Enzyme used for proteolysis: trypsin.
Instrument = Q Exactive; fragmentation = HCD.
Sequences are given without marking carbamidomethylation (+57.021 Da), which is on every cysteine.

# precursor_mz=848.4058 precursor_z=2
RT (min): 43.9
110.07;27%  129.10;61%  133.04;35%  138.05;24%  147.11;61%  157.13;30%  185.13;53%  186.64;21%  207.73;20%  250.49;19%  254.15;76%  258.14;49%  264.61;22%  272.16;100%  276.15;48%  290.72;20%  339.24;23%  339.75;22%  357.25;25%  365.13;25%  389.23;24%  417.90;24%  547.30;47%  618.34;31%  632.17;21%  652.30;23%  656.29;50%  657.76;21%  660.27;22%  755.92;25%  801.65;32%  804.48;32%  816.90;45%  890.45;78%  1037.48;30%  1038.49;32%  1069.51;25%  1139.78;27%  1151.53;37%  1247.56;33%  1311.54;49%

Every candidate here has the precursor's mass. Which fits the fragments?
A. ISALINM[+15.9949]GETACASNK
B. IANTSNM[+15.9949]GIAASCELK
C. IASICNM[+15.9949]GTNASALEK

Option: C; peptide: IASICNM[+15.9949]GTNASALEK. Matched b and y fragment ions: 4 for A, 3 for B and 12 for C.

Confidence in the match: very high
Fragment annotation:
147.11: y1
276.15: y2
389.23: y3
547.30: y5
618.34: y6
890.45: y9
1037.48: y10
1151.53: y11
1311.54: y12
656.29: y12^2+
185.13: b2
272.16: b3
129.10: y1-18
258.14: y2-18
1247.56: y12-64
254.15: b3-18
157.13: a2
133.04: C(cam) immonium
1038.49: y10 isotope